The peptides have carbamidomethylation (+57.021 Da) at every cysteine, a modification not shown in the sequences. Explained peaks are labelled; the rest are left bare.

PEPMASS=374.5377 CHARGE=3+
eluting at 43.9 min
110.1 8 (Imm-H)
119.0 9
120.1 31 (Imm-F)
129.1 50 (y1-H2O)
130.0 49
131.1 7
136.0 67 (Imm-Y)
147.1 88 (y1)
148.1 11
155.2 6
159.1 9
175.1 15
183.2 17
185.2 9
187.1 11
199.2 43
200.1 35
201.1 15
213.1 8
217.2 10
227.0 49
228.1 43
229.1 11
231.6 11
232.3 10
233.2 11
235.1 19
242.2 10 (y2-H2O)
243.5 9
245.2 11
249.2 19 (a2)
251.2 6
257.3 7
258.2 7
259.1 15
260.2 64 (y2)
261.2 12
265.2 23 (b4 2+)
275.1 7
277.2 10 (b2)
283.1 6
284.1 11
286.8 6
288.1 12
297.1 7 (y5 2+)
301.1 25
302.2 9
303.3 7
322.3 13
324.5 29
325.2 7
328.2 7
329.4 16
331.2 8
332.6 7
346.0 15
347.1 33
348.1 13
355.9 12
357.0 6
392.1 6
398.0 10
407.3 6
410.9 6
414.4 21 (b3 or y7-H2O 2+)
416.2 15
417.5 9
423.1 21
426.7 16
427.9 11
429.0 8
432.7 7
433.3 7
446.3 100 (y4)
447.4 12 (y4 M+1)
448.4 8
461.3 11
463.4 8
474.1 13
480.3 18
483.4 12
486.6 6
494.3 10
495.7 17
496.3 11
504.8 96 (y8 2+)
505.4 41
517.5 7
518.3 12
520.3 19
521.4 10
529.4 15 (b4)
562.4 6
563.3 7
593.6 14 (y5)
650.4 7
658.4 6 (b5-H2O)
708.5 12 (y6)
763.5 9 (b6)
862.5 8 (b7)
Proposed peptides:
#1 LYHDFSVLK	0.99
PTMs: none
Chemical formula: C54H80N12O14
Mass error: -0.4 ppm
Intensity explained: 38%
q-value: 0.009
Order taken from the database: none

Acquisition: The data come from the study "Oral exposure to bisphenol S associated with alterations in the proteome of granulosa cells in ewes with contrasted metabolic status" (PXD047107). This one is from Ovis aries. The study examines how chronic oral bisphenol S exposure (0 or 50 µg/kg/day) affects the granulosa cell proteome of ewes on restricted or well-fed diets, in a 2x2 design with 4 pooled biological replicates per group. Conditions of this sample: strain: Ile-de-France; material: granulosa cells from preovulatory follicles; fraction: gel band 3. Peptides were generated by digestion with trypsin. Instrument | LTQ Orbitrap Velos. Fragment masses are of low resolution, good to about 0.5 m/z.